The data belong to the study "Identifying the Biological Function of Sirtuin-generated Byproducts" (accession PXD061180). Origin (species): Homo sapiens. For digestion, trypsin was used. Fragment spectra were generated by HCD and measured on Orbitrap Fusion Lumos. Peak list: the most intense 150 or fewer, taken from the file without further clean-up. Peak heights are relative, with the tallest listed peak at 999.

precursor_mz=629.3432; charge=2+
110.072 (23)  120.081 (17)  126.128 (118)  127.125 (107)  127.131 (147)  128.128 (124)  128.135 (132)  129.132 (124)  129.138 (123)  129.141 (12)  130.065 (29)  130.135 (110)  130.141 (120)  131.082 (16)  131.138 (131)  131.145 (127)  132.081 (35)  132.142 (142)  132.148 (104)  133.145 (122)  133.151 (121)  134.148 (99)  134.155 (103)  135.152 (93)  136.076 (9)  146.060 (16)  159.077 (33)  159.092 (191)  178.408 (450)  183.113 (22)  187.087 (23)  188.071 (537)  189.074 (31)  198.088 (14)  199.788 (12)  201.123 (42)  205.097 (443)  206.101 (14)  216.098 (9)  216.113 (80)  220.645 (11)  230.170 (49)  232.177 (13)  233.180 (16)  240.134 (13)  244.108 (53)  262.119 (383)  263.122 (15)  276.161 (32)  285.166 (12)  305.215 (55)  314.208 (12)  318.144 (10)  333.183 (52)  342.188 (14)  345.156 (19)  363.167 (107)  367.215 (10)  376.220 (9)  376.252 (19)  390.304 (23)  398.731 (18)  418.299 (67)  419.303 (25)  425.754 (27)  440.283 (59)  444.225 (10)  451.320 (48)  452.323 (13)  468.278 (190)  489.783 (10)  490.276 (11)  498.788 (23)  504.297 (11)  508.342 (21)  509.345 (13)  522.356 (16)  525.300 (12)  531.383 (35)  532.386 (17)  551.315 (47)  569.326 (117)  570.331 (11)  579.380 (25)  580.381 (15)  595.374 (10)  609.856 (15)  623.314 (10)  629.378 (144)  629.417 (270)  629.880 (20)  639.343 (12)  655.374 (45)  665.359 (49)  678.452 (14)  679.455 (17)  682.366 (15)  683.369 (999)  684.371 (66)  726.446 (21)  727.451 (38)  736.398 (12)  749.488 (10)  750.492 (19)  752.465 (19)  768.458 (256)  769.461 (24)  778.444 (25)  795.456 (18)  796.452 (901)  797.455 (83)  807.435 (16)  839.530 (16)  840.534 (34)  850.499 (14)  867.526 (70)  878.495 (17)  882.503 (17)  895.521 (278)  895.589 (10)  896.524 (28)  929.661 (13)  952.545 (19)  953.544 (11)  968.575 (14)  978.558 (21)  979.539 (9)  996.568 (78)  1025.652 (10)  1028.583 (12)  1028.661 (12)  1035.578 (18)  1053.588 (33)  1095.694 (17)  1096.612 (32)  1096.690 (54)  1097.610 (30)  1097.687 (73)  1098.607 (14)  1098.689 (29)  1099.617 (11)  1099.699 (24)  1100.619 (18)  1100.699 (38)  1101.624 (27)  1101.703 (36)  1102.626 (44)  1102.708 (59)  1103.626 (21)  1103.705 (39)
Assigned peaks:
* 683.369 = b3
* 796.452 = b4
* 205.097 = y1
* 262.119 = y2
* 895.521 = b5
* 768.458 = a4
* 159.092 = W immonium
* 468.278 = b1
* 127.131 = reporter ion
* 132.142 = reporter ion
* 128.135 = reporter ion
* 131.138 = reporter ion
* 131.145 = reporter ion
* 129.132 = reporter ion
* 128.128 = reporter ion
* 129.138 = reporter ion
* 133.145 = reporter ion
* 133.151 = reporter ion
* 130.141 = reporter ion
* 126.128 = reporter ion
* 569.326 = b2
* 130.135 = reporter ion
* 363.167 = y3
* 127.125 = reporter ion
* 132.148 = reporter ion
* 134.155 = reporter ion
* 134.148 = reporter ion
* 135.152 = reporter ion
* 797.455 = b4 iso1
* 996.568 = b6
* 867.526 = a5
* 684.371 = b3 iso1
* 440.283 = a1
* 305.215 = intact tag
* 244.108 = y2-18
* 665.359 = b3-18
* 551.315 = b2-18
* 655.374 = a3
* 201.123 = VT internal
* 1053.588 = b7
* 159.077 = TG internal
* 896.524 = b5 iso1
* 778.444 = b4-18
* 769.461 = a4 iso1
* 187.087 = y1-18
* 183.113 = VT-18 internal
* 978.558 = b6-18
* 345.156 = y3-18
* 1035.578 = b7-18
* 878.495 = b5-17
* 131.082 = TG-28 internal
* 263.122 = y2 iso1
* 198.088 = TN-18 internal
* 968.575 = a6
* 206.101 = y1 iso1
* 314.208 = LVT internal
* 129.141 = reporter ion
* 570.331 = b2 iso1
* 444.225 = y4-18
* 979.539 = b6-17
* 136.076 = Y immonium
* 216.098 = TN internal
Best candidate: [TMTpro]-YTNLVTGW (99%)
Mods: a TMTpro tag on the N-terminus
Theoretical neutral mass: 1256.6726 Da
Error: -0.6 ppm
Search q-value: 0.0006
Protein match: Oxysterol-binding protein-related protein 11 (OSBPL11, Q9BXB4)
Position in protein: 68-75
Precursor neutral mass: 1256.672 Da
Order taken from the database: none